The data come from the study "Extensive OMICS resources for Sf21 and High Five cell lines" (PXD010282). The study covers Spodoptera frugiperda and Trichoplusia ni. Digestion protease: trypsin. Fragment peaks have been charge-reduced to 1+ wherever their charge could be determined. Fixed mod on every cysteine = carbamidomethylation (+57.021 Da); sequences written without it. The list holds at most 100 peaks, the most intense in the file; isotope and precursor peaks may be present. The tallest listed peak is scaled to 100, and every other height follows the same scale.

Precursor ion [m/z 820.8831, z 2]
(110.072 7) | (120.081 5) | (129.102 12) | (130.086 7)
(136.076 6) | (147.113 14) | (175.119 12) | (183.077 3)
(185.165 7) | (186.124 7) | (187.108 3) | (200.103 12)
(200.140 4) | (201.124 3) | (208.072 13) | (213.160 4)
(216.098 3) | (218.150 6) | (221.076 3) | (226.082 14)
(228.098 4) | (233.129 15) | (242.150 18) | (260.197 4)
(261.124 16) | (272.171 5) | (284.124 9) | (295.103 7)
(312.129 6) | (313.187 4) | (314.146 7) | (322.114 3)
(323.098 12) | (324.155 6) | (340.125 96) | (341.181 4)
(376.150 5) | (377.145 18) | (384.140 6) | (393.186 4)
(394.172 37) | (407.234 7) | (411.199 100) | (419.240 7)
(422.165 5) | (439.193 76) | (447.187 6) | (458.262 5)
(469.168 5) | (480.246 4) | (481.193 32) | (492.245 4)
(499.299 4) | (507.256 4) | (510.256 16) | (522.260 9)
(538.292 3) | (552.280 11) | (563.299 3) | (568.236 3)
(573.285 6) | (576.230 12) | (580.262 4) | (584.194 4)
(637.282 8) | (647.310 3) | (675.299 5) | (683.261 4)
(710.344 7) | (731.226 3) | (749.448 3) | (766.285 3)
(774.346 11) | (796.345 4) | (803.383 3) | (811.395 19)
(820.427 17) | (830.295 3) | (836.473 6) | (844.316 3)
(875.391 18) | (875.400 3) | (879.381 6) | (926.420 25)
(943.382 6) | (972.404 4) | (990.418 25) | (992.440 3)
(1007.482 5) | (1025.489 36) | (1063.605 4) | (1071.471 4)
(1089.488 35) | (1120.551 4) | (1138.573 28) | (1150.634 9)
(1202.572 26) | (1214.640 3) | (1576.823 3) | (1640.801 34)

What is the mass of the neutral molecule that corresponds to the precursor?
1639.752 Da [(m/z − 1.00728) × 2].

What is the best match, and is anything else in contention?
[Gln->pyro-Glu]-QNNVIVDTHDDM[Oxidation]LK
Est. probability: 0.99

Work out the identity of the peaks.
411.199	a4
340.125	b3
439.193	b4
1025.489	y9-CH4SO
1089.488	y9
1138.573	y10-CH4SO
1202.572	y10
926.420	y8-CH4SO
990.418	y8
811.395	y7-CH4SO
875.391	y7
147.113	y1
226.082	b2
208.072	b2-H2O
323.098	b3-NH3
129.102	y1-H2O
552.280	b5
774.346	y6
522.260	y4
637.282	y5
130.086	y1-NH3
710.344	y6-CH4SO
407.234	y3
110.072	immonium H
573.285	y5-CH4SO
312.129	a3
458.262	y4-CH4SO
469.168	DTHD internal
422.165	b4-NH3
260.197	y2
1071.471	y9-H2O
972.404	y8-H2O
322.114	b3-H2O